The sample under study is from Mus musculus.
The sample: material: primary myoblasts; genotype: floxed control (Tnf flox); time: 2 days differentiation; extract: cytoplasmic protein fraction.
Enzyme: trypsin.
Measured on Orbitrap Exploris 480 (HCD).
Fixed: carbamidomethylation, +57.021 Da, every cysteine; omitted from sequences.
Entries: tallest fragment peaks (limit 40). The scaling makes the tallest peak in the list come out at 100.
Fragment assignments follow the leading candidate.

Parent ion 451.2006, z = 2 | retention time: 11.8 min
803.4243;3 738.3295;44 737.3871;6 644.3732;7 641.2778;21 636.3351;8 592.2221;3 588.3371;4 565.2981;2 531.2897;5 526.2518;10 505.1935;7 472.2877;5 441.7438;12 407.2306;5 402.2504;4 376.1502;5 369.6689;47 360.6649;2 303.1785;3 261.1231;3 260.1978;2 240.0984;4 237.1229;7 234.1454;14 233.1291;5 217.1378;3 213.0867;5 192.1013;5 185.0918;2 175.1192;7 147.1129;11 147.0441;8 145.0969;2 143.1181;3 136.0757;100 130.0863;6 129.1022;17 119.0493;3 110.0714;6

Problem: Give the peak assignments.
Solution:
- 147.1129: y1
- 234.1454: y2
- 526.2518: y4
- 641.2778: y5
- 738.3295: y6
- 369.6689: y6²⁺
- 261.1231: b2
- 376.1502: b3
- 129.1022: y1-H2O
- 130.0863: y1-NH3
- 360.6649: y6-H2O²⁺
- 233.1291: a2
- 185.0918: internal-PD-CO
- 213.0867: internal-PD
- 505.1935: internal-PDYE
- 592.2221: internal-PDYES
- 136.0757: imm Y

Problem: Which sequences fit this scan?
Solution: YPDYESK
Estimated confidence: almost certain

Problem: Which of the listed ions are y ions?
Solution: y1, y2, y4, y5 and y6.